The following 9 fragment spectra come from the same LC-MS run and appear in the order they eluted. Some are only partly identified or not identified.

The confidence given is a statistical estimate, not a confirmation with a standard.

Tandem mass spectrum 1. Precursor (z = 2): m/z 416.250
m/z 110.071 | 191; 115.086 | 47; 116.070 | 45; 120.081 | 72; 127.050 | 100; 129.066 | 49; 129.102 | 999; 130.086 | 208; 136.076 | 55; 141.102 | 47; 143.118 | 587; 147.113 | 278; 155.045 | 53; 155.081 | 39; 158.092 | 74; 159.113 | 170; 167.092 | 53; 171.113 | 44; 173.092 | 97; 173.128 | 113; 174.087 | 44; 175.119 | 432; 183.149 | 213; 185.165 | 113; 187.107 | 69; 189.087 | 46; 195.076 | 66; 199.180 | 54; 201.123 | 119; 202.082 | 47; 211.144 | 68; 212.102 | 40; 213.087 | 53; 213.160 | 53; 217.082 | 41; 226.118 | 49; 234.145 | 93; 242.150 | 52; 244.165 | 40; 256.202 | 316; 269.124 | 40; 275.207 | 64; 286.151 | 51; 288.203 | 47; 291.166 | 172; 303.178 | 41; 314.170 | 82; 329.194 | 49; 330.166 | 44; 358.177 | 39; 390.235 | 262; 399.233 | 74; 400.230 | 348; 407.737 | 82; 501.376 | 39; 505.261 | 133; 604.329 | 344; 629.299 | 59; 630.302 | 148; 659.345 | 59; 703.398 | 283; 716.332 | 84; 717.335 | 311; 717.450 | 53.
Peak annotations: 147.11 (y1 +K), 234.15 (y2 +S), 291.17 (y3 +G), 390.24 (y4 +V), 505.26 (y5 +D), 604.33 (y6 +V), 703.40 (y7 +V), 129.10 (y1-H2O), 130.09 (y1-NH3), 187.11 (y4-NH3²⁺), 211.14 (b2-NH3), 407.74 (prec-NH3²⁺), 314.17 (int. VVD)
Matches: {"KVVDVGSK": "99%"}

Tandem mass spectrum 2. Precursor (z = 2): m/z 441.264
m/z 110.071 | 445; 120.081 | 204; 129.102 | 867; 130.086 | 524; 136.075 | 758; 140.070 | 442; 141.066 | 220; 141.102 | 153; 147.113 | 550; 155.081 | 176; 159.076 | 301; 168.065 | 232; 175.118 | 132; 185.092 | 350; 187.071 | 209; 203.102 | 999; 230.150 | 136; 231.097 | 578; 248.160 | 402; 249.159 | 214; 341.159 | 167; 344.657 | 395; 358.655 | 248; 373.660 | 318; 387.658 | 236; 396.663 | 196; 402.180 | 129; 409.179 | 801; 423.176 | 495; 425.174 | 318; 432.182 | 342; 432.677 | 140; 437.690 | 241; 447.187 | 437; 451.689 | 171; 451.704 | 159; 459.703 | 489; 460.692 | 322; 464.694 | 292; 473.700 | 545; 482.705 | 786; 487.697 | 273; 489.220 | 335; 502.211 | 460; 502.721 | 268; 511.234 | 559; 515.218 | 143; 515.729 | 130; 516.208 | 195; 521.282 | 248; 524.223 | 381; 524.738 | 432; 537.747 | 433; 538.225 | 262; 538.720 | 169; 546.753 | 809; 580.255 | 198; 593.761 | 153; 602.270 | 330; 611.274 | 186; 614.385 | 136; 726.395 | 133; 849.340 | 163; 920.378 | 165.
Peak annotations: 147.11 (y1 +K), 248.16 (y2 +T), 521.28 (b6), 129.10 (y1-H2O), 130.09 (y1-NH3), 230.15 (y2-H2O), 110.07 (imm. H)
Matches: {"HGVAGVITK": "65%"}

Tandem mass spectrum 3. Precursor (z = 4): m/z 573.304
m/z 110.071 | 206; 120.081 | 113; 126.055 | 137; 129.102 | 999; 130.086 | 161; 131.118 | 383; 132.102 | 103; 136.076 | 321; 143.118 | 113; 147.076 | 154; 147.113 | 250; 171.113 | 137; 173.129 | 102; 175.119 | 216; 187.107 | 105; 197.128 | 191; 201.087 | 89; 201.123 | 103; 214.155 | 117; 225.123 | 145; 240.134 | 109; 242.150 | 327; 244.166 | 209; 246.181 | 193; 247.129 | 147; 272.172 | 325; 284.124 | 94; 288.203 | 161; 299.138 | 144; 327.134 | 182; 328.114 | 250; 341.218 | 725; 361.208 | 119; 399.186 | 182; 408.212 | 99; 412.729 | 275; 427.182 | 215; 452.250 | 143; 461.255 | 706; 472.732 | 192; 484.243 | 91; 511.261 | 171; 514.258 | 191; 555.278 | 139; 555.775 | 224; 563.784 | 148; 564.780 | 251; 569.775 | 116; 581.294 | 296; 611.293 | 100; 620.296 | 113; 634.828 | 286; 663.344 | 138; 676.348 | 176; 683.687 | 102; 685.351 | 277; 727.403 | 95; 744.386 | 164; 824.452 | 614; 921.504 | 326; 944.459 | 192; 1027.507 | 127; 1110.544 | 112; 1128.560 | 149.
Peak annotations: 147.11 (y1 +K), 244.17 (y2 +P), 341.22 (y3 +P), 171.11 (y3²⁺), 727.40 (y6 +EEK), 824.45 (y7 +P), 412.73 (y7²⁺), 921.50 (y8 +P), 461.26 (y8²⁺), 683.69 (y20³⁺), 242.15 (b2 +LQ), 634.83 (b13²⁺), 685.35 (b14²⁺ +T), 129.10 (y1-H2O), 130.09 (y1-NH3), 452.25 (y8-H2O²⁺), 225.12 (b2-NH3), 676.35 (b14-H2O²⁺), 214.16 (a2), 284.12 (int. PGE), 484.24 (int. PEEK), 581.29 (int. PPEEK), 110.07 (imm. H)
Matches: {"LQGAGPHRPAPGETPPEEKPPK": "90%"}

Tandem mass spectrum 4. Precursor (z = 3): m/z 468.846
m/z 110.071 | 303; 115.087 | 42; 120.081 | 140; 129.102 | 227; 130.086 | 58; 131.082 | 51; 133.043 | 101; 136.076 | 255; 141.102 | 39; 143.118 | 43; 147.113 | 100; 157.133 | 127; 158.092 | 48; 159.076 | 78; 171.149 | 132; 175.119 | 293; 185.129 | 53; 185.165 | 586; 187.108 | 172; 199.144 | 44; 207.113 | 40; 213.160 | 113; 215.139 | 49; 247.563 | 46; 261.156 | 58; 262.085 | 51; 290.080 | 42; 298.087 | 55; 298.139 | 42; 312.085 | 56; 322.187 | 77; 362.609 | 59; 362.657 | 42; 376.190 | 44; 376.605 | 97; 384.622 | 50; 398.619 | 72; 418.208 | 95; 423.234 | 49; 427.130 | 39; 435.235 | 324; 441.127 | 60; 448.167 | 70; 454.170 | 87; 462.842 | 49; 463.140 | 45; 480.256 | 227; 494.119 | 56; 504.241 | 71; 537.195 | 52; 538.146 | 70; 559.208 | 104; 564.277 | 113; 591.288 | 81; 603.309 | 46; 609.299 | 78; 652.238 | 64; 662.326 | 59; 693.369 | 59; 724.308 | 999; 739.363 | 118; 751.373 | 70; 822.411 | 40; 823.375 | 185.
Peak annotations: 175.12 (y1 +R), 322.19 (y2 +F), 423.23 (y3 +T), 480.26 (y4 +G), 609.30 (y5 +E), 559.21 (y9²⁺), 652.24 (y11²⁺ +GE), 159.08 (b2 +TG), 158.09 (y1-NH3), 591.29 (y5-H2O), 131.08 (a2), 462.84 (prec-H2O³⁺), 120.08 (imm. F)
Matches: {"TGEPDEEEGTFR + a calcium ion in place of two protons (+37.947 Da) (site open)": "90%"}

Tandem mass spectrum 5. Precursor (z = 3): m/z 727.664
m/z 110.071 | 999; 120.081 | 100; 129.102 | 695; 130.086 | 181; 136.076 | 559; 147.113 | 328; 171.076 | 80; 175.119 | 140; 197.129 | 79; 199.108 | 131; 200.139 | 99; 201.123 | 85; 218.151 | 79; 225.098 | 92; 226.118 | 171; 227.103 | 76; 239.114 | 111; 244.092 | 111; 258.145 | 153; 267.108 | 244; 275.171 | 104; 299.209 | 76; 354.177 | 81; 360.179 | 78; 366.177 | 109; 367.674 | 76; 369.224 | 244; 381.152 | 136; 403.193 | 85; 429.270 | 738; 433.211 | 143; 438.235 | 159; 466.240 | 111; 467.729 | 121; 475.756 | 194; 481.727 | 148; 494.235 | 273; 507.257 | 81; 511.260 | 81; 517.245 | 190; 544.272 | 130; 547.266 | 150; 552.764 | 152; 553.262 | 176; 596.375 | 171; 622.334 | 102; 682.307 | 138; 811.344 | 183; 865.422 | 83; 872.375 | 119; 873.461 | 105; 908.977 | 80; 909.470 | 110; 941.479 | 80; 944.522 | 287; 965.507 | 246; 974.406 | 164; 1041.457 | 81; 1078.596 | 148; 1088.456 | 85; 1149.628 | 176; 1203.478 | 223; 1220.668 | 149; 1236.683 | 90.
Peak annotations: 147.11 (y1 +K), 275.17 (y2 +Q), 438.24 (y3 +Y), 553.26 (y4 +D), 682.31 (y5 +E), 811.34 (y6 +E), 974.41 (y7 +Y), 1088.46 (y8 +N), 1203.48 (y9 +D), 267.11 (b2 +HE), 381.15 (b3 +N), 494.24 (b4 +I), 622.33 (b5 +K), 865.42 (b7 +NE), 433.21 (b7²⁺), 547.27 (b9²⁺ +ID), 872.38 (b14²⁺), 129.10 (y1-H2O), 130.09 (y1-NH3), 258.15 (y2-NH3), 360.18 (b6-NH3²⁺), 239.11 (a2), 466.24 (a4), 244.09 (int. EN), 110.07 (imm. H), 136.08 (imm. Y)
Matches: {"HENIKNEIDNYEEDYQK": "99%"}

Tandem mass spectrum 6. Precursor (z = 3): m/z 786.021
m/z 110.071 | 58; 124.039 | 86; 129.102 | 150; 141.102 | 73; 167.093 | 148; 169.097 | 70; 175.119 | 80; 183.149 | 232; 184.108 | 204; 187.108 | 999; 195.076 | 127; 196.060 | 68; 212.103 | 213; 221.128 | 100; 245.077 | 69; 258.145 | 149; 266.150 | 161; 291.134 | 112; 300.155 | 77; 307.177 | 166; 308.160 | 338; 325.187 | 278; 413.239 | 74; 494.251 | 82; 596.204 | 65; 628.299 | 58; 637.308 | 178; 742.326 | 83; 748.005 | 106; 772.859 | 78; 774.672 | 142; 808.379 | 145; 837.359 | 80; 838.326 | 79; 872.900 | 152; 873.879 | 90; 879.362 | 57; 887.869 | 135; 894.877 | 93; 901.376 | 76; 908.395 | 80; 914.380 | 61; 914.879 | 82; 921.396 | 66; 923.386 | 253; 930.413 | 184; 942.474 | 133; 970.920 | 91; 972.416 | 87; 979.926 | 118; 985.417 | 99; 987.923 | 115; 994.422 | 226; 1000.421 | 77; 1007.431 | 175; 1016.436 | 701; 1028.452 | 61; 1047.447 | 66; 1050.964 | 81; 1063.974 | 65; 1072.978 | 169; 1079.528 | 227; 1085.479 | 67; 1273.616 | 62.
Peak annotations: 187.11 (y2 +PA), 258.15 (y3 +A), 628.30 (y12²⁺), 772.86 (y15²⁺ +STT), 808.38 (y16²⁺ +A), 872.90 (y17²⁺ +E), 930.41 (y18²⁺ +D), 987.92 (y19²⁺ +D), 1016.44 (y20²⁺ +G), 1072.98 (y21²⁺ +L), 748.01 (y22³⁺ +P), 212.10 (b2 +NP), 325.19 (b3 +L), 1000.42 (b10), 1085.48 (b21²⁺), 169.10 (y2-H2O), 923.39 (y9-H2O), 1007.43 (y20-H2O²⁺), 1063.97 (y21-H2O²⁺), 195.08 (b2-NH3), 307.18 (b3-H2O), 308.16 (b3-NH3), 184.11 (a2), 245.08 (int. DE)
Matches: {"NPLGDDEASTTVSKTETSQVAPA with a calcium ion in place of two protons (+37.947 Da) (unlocalised)": "90%"}

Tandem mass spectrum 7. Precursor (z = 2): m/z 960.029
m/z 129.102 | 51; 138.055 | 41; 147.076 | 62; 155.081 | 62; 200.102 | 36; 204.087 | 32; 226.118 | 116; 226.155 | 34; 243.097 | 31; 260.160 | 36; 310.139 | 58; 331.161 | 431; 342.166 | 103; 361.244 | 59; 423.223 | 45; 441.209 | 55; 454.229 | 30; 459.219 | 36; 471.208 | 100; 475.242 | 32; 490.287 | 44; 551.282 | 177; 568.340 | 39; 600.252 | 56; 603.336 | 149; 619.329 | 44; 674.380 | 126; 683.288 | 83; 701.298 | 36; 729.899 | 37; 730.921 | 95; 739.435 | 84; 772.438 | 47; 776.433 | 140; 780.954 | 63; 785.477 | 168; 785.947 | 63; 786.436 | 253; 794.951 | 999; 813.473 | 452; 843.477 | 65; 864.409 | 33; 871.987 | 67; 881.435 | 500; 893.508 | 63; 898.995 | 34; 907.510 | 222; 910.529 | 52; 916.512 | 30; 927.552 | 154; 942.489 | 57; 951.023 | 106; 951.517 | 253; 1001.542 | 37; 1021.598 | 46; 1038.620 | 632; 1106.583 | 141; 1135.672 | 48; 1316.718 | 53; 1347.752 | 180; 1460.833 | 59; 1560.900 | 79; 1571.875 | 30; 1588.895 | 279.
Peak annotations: 331.16 (y4), 459.22 (y5 +Q), 881.44 (y9), 1106.58 (y11 +PK), 1316.72 (y13 +PI), 475.24 (b4), 603.34 (b5 +K), 813.47 (b7 +PI), 910.53 (b8 +P), 1038.62 (b9 +K), 1135.67 (b10 +P), 568.34 (b10²⁺), 1347.75 (b12 +PD), 674.38 (b12²⁺), 1460.83 (b13 +L), 730.92 (b13²⁺), 1588.90 (b14 +Q), 794.95 (b14²⁺), 843.48 (b15²⁺ +P), 871.99 (b16²⁺ +G), 907.51 (b17²⁺ +A), 441.21 (y5-H2O), 864.41 (y9-NH3), 1021.60 (b9-NH3), 1571.88 (b14-NH3), 785.95 (b14-H2O²⁺), 786.44 (b14-NH3²⁺), 899.00 (b17-NH3²⁺), 785.48 (a7), 1560.90 (a14), 951.02 (prec-H2O²⁺), 951.52 (prec-NH3²⁺), 155.08 (int. PG), 226.12 (int. QP), 226.16 (int. KP), 310.14 (int. PPD), 423.22 (int. PPDL), 454.23 (int. PDLQ), 551.28 (int. PPDLQ)
Matches: {"RGFNKPIPKPPDLQPGAS": "99%"}

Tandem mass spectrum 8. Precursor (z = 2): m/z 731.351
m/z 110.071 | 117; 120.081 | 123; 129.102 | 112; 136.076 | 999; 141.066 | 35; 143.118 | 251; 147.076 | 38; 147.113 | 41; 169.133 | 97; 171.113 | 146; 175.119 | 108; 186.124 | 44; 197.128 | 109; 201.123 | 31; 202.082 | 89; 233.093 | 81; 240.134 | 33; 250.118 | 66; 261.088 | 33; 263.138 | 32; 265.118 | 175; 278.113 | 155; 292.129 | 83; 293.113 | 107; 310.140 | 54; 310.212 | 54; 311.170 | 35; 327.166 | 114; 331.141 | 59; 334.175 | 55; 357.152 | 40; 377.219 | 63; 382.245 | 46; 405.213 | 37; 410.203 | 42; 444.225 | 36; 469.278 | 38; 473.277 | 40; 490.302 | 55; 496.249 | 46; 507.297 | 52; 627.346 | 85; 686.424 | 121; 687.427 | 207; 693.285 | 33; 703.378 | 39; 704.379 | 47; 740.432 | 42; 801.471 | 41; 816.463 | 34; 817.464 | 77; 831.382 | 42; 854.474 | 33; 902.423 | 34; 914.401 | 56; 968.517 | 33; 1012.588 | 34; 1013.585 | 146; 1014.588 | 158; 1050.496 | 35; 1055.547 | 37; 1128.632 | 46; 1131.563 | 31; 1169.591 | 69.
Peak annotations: 382.25 (y3 +HLL), 469.28 (y4 +S), 627.35 (y6 +GT), 740.43 (y7 +L), 854.47 (y8 +N), 968.52 (y9 +N), 1055.55 (y10 +S), 1169.59 (y11 +N), 293.11 (b2 +YE), 265.12 (a2), 110.07 (imm. H), 136.08 (imm. Y)
Matches: {"YENSNNLGTSHLL": "98%"}

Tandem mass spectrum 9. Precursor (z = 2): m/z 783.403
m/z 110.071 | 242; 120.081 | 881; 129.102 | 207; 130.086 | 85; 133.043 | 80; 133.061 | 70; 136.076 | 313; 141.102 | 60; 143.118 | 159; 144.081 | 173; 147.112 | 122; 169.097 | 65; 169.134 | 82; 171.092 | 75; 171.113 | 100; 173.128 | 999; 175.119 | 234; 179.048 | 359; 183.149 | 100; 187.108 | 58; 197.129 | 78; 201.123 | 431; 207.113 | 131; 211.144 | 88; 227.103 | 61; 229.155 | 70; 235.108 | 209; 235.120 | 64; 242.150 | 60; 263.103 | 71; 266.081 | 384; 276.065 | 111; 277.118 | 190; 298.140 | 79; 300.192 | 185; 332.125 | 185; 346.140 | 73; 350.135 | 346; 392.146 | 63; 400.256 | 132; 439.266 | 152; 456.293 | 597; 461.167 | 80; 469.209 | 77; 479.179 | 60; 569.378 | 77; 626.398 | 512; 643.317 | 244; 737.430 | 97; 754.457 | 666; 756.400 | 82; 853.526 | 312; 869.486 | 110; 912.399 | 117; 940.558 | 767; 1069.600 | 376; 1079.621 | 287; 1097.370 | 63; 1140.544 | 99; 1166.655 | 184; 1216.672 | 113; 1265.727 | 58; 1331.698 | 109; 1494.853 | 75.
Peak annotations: 175.12 (y1 +R), 456.29 (y4 +PAL), 569.38 (y5 +L), 626.40 (y6 +G), 754.46 (y7 +Q), 853.53 (y8 +V), 940.56 (y9 +S), 1069.60 (y10 +E), 1216.67 (y11 +F), 1331.70 (y12 +D), 235.11 (b2 +FS), 350.14 (b3 +D), 439.27 (y4-NH3), 737.43 (y7-NH3), 332.13 (b3-H2O), 207.11 (a2), 141.10 (int. PA-CO), 143.12 (int. GL-CO), 169.10 (int. PA), 171.11 (int. GL), 183.15 (int. LP-CO), 187.11 (int. SV), 211.14 (int. LP), 263.10 (int. DF), 277.12 (int. FE), 392.15 (int. DFE), 479.18 (int. SDFE), 120.08 (imm. F)
Matches: {"FSDFESVQGLPALR": "99%"}

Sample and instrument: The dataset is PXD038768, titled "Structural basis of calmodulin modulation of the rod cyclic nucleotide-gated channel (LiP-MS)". Species sampled: Bos taurus. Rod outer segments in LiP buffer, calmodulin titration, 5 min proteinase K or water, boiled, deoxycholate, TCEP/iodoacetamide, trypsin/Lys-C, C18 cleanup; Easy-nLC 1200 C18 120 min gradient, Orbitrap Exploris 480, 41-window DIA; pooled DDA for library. Proteins were digested with trypsin. Spectra were acquired by HCD fragmentation; the instrument was Orbitrap Exploris 480.